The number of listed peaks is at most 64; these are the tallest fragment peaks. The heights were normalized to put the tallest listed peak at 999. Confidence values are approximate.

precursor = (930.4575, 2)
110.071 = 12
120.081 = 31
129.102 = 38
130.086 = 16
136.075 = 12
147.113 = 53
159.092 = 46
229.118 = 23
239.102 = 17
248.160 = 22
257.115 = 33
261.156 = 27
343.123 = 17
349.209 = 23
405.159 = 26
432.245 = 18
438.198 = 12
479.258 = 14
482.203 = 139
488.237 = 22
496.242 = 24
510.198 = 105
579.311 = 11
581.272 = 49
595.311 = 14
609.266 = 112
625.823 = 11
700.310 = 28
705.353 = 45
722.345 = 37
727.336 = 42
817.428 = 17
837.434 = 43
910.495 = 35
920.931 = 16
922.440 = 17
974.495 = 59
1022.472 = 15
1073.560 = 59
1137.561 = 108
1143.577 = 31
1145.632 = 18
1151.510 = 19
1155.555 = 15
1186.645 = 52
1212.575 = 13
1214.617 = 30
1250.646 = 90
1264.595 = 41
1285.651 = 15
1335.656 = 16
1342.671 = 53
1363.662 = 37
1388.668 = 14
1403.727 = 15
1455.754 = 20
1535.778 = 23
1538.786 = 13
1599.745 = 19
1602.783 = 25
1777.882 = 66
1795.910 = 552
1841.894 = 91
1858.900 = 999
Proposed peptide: WAM[Oxidation]LGAAGFVIPEAFNK, carrying a sodium ion in place of a proton (+21.982 Da) at an undetermined site
Confidence in the match: 40%
Could also be: none of these, 60%
Annotated peaks: 120.081 [immonium F], 129.102 [y1-H2O], 130.086 [y1-NH3], 147.113 [y1], 159.092 [immonium W], 261.156 [y2], 405.159 [b3], 479.258 [y4], 727.336 [y6], 1143.577 [y10], 1214.617 [y11], 1285.651 [y12], 1342.671 [y13], 1363.662 [b13-H2O], 1455.754 [y14], 1538.786 [y15-CH4SO], 1599.745 [b15], 1602.783 [y15]

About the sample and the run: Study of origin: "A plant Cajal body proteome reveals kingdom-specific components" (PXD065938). Sample from Nicotiana benthamiana. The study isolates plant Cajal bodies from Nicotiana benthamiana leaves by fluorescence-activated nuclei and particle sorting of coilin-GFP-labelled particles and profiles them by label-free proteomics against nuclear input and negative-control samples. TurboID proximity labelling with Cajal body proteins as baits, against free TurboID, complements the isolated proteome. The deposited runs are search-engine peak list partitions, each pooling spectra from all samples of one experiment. Conditions of this sample: material: leaf nuclear fractions and isolated Cajal bodies; extract: fluorescence-activated sorted nuclei and particles, crosslink reversed; method: label-free, Orbitrap Exploris 480, top20 HCD; pooled peak list. Enzyme: trypsin. Peaks come from MaxQuant's processed lists, in which most multiply charged fragments are given as 1+.